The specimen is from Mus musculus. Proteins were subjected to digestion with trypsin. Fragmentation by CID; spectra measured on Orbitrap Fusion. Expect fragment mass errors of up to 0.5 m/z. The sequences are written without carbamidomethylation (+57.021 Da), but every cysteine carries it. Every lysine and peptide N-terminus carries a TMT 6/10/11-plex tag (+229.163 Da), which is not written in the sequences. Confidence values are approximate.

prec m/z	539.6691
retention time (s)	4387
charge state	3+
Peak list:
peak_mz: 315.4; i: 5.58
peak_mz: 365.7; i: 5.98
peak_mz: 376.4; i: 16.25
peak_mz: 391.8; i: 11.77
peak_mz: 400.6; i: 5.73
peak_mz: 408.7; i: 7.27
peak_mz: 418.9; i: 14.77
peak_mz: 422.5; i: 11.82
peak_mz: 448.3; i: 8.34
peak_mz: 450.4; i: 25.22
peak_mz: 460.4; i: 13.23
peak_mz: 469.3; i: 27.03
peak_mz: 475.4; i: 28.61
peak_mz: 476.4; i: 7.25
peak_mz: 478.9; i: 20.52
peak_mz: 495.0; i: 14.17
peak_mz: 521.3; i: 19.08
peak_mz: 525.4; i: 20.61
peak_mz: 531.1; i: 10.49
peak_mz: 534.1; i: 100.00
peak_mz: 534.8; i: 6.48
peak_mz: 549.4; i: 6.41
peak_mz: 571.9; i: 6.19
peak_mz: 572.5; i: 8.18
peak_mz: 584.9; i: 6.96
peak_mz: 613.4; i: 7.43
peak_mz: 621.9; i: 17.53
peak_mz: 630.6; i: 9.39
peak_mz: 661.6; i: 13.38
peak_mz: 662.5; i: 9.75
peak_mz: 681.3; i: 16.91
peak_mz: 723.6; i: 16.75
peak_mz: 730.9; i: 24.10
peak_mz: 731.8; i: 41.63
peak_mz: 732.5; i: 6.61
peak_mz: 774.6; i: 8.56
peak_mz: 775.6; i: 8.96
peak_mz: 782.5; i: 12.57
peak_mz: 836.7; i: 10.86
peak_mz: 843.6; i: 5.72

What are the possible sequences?
ERNTILWVK
Estimated confidence: almost certain
Close rivals: none

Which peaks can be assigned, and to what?
* 315.4 = b3++
* 365.7 = b4++
* 376.4 = y1
* 422.5 = b5++
* 475.4 = y2
* 476.4 = y2 isotope
* 478.9 = b6++
* 495.0 = y6++
* 534.1 = prec-H2O+++
* 571.9 = b7++
* 661.6 = y3
* 774.6 = y4
* 843.6 = b5

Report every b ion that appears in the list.
b3, b4, b5, b6 and b7.

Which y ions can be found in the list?
y1, y2, y3, y4 and y6.

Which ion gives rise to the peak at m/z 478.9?
The signal at m/z 478.9 corresponds to b6++, namely the first 6 residues (ERNTIL), charge 2+.

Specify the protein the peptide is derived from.
Titin (Ttn, A2ASS6), residues 30670 to 30678.